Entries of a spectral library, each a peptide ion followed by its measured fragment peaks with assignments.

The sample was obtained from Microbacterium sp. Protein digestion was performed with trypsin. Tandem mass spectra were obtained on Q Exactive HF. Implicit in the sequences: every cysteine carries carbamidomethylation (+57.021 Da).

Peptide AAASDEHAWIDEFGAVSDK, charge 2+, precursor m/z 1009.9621
1571.673 ... 12 "b15"
1500.647 ... 10 "b14"
1474.702 ... 9 "y13"
1337.639 ... 44 "y12"
1296.572 ... 24
1266.601 ... 71 "y11"
1080.525 ... 31 "y10"
967.440 ... 32 "y9"
939.396 ... 31 "b9"
911.394 ... 10
852.412 ... 16 "y8"
753.321 ... 64 "b8"
735.302 ... 8 "b8-H2O"
725.326 ... 9 "a8"
723.372 ... 13 "y7"
682.281 ... 41 "b7"
654.286 ... 14 "a7"
576.303 ... 15 "y6"
448.242 ... 30 "y4"
349.172 ... 100 "y3"
302.479 ... 14
267.111 ... 9 "int. EH"
262.142 ... 15 "y2"
147.113 ... 51 "y1"
143.117 ... 8
143.082 ... 11 "b2"
Conf.: 0.99

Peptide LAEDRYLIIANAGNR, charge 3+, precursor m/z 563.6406
1088.604 ... 10
974.534 ... 68 "b8"
946.533 ... 33 "a8"
861.445 ... 59 "b7"
833.449 ... 34 "a7"
748.362 ... 32 "b6"
715.385 ... 57 "y7"
602.302 ... 100 "y6"
585.292 ... 10 "b5"
531.265 ... 82 "y5"
527.296 ... 73
431.249 ... 11
430.239 ... 35
417.220 ... 32 "y4"
346.183 ... 43 "y3"
329.158 ... 10 "y3-NH3"
213.160 ... 10
186.087 ... 14 "int. AN"
185.166 ... 11
185.128 ... 44 "b2"
175.120 ... 64 "y1"
173.092 ... 55
158.093 ... 14 "y1-NH3"
157.133 ... 50 "a2"
145.097 ... 80
140.038 ... 10
136.076 ... 57 "imm(Y)"
129.102 ... 17
128.058 ... 19
127.087 ... 11
120.081 ... 49
Conf.: 0.99

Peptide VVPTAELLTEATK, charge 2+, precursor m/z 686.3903
1224.666 ... 9
1173.635 ... 54 "y11"
1167.627 ... 2
1155.624 ... 5 "y11-H2O"
1086.568 ... 14
1076.583 ... 52 "y10"
1076.333 ... 2
1068.561 ... 2
1058.575 ... 5 "y10-H2O"
1052.610 ... 50
1034.593 ... 2
975.534 ... 71 "y9"
971.483 ... 2
957.527 ... 5 "y9-H2O"
955.559 ... 23
937.548 ... 5
926.477 ... 2
908.468 ... 2
904.497 ... 30 "y8"
888.403 ... 2
886.484 ... 2 "y8-H2O"
855.441 ... 3
826.513 ... 59
811.417 ... 2
775.453 ... 24 "y7"
775.319 ... 3
725.466 ... 32
708.397 ... 3
668.355 ... 2
662.370 ... 27 "y6"
647.268 ... 2
625.355 ... 6 "int. PTAELL"
597.410 ... 30
587.320 ... 10 "y11^2+"
569.294 ... 8
549.288 ... 24 "y5"
546.221 ... 2
541.295 ... 2
526.809 ... 5
526.251 ... 2
517.804 ... 2
512.273 ... 16 "int. PTAEL"
510.295 ... 1
494.257 ... 3
484.326 ... 37
456.210 ... 11
448.240 ... 10 "y4"
438.197 ... 5
430.227 ... 2 "y4-H2O"
415.219 ... 2 "int. TAEL"
399.188 ... 26 "int. PTAE"
385.255 ... 41
371.192 ... 7
343.198 ... 2
342.129 ... 4
328.149 ... 14
320.123 ... 25
319.198 ... 14 "y3"
314.171 ... 3 "int. AEL"
312.120 ... 2
310.140 ... 6
302.134 ... 7 "int. TAE"
284.123 ... 2 "int. TAE-H2O"
272.171 ... 54
270.144 ... 9 "int. PTA"
255.145 ... 10
252.133 ... 24 "int. PTA-H2O"
248.160 ... 13 "y2"
248.138 ... 3
244.129 ... 2
243.133 ... 2
231.096 ... 2
230.149 ... 2 "y2-H2O"
230.113 ... 5
227.102 ... 36
215.139 ... 2
213.158 ... 2
213.087 ... 6
205.096 ... 16
201.087 ... 5
199.142 ... 24 "b2"
199.108 ... 70
195.075 ... 2
187.071 ... 2
185.091 ... 5
181.097 ... 22
177.102 ... 7
175.118 ... 17
173.092 ... 6
171.149 ... 85 "a2"
171.113 ... 56
158.093 ... 2
147.112 ... 12 "y1"
130.086 ... 6 "y1-NH3"
129.102 ... 12 "y1-H2O"
120.081 ... 100
116.071 ... 5
115.087 ... 3
103.055 ... 3
102.055 ... 5 "imm(E)"
Conf.: 0.99

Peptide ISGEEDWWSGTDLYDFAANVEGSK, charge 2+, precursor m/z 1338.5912
1860.851 ... 62 "y17 iso1"
1859.846 ... 35 "y17"
1674.771 ... 100 "y16 iso1"
1673.760 ... 72 "y16"
1587.744 ... 59 "y15 iso1"
1586.733 ... 46 "y15"
1429.648 ... 16
1314.634 ... 15
1201.524 ... 13 "y21-NH3^2+"
1200.555 ... 21 "y11"
1037.497 ... 44 "y10"
922.468 ... 47 "y9"
817.341 ... 15 "b7"
789.339 ... 13 "a7"
775.395 ... 48 "y8"
704.357 ... 44 "y7"
686.234 ... 14
633.320 ... 40 "y6"
631.261 ... 41 "b6"
519.275 ... 14 "y5"
518.173 ... 15
420.211 ... 54 "y4"
403.145 ... 16 "int. SGEE"
402.201 ... 13 "y4-H2O"
302.111 ... 13 "int. DW"
291.166 ... 56 "y3"
197.882 ... 12
187.072 ... 15 "int. GE"
Conf.: 0.99